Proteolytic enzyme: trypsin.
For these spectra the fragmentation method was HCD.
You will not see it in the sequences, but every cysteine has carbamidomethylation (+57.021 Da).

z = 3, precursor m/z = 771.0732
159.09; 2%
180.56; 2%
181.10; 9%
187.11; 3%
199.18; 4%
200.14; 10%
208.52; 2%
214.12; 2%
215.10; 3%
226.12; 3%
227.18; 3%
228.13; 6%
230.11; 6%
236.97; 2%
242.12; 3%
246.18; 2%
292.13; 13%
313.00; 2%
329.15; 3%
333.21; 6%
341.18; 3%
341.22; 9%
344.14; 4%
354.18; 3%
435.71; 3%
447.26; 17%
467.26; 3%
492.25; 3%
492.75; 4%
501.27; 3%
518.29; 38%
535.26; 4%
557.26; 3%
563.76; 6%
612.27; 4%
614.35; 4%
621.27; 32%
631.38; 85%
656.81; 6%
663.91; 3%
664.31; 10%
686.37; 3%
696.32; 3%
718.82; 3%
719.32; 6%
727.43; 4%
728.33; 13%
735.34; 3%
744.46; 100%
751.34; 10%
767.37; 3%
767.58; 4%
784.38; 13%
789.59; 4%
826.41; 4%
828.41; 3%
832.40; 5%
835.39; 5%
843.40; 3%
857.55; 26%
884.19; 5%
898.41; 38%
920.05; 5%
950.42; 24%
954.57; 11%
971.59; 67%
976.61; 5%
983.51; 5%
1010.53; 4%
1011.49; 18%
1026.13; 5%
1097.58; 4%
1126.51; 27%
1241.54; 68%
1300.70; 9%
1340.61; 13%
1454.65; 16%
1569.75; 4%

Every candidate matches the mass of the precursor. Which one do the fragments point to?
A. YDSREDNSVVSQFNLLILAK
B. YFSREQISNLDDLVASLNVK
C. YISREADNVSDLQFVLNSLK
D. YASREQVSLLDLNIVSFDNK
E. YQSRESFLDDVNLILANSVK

YQSRESFLDDVNLILANSVK, option E.

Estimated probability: 0.99
Explained peaks:
ion	m/z
y2 +VK	246.18
y3 +S	333.21
y4 +N	447.26
y5 +A	518.29
y6 +L	631.38
y7 +I	744.46
y8 +L	857.55
y9 +N	971.59
y12 +DDV	1300.70
y18^2+	1010.53
b2 +YQ	292.13
b4 +SR	535.26
b5 +E	664.31
b6 +S	751.34
b7 +F	898.41
b8 +L	1011.49
b9 +D	1126.51
b9^2+	563.76
b10 +D	1241.54
b10^2+	621.27
b11 +V	1340.61
b12 +N	1454.65
b13^2+ +L	784.38
y6-17	614.35
y7-17	727.43
y9-17	954.57
b10-18^2+	612.27
b12-18^2+	718.82
b12-17^2+	719.32
b14-17^2+	832.40
int(SV)	187.11
int(LI-28)	199.18
int(NL-28)	200.14
int(VN)	214.12
int(DV)	215.10
int(LI)	227.18
int(NL)	228.13
int(DVN)	329.15
int(NLI)	341.22
int(LDD)	344.14